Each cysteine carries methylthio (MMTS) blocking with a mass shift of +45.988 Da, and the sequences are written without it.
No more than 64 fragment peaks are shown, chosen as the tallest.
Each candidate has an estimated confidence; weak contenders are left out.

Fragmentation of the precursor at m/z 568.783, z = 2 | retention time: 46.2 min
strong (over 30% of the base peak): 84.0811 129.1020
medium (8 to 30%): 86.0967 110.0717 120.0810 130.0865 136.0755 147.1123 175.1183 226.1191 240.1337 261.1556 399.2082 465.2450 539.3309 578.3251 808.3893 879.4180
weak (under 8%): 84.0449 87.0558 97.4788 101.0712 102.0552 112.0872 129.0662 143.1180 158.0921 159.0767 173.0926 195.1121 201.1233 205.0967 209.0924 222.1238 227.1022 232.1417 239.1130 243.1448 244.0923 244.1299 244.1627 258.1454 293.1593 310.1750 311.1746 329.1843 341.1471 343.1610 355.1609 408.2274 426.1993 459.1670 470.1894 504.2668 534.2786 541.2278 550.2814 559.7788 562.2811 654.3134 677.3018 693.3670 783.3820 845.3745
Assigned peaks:
y1: 147.1123
y2: 261.1556
y3: 408.2274
y4: 465.2450
y5: 578.3251
y6: 693.3670
y7: 808.3893
y8: 879.4180
y9(2+): 504.2668
b2: 258.1454
b3: 329.1843
y1-H2O: 129.1020
y1-NH3: 130.0865
y2-H2O: 243.1448
y2-NH3: 244.1299
b2-H2O: 240.1337
b3-H2O: 311.1746
b4-H2O: 426.1993
b5-H2O: 541.2278
b6-H2O: 654.3134
a1: 102.0552
precursor-H2O(2+): 559.7788
internal GF: 205.0967
E-H2O immonium: 84.0449
K-NH3 immonium: 84.0811
L/I immonium: 86.0967
N immonium: 87.0558
F immonium: 120.0810
Match: EKAN[Deamidated]DIGFNK (confident)
Explained intensity: 69%
Bonds covered: 9 of 9
From protein: Small ribosomal subunit protein uS14A (RPS29A, P41057)
Position in protein: 45-54
Stretches of unproven order: none

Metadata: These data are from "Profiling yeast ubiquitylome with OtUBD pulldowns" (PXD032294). Sample species: Saccharomyces cerevisiae. Sample details: material: whole cell lysate, affinity pulldown eluate; medium: YPD; time: mid-exponential phase. The proteins were cleaved with trypsin. MS used: Q Exactive.